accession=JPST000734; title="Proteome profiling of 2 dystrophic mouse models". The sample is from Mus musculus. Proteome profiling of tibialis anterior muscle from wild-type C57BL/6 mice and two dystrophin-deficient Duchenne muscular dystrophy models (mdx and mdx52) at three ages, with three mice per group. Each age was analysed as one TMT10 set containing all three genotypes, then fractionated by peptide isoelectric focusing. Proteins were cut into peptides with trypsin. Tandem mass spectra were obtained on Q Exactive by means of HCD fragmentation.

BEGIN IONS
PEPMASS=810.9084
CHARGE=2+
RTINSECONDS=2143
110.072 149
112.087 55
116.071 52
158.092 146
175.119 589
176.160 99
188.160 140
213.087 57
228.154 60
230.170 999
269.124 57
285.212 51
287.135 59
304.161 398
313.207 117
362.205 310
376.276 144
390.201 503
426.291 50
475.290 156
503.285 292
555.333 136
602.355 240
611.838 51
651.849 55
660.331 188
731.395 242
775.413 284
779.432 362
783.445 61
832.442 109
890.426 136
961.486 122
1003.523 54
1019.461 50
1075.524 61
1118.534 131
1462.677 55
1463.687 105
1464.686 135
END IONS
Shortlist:
1) (tmt)-C(cam)IVETENLEER	very strong
Elemental formula: C64[13C]4H114N17[15N]O25S
Calculated mass: 1619.8028 Da
Bonds covered: 9 of 10
Order not shown by the fragments: L8-E9
Annotated peaks: 112.087 = immonium R-17, 158.092 = y_1-17, 175.119 = y_1, 230.170 = cleaved tag, 287.135 = y_2-17, 304.161 = y_2, 362.205 = a_1, 390.201 = b_1, 475.290 = a_2, 503.285 = b_2, 602.355 = b_3, 660.331 = y_5, 731.395 = b_4, 832.442 = b_5, 890.426 = y_7, 961.486 = b_6, 1019.461 = y_8, 1075.524 = b_7, 1118.534 = y_9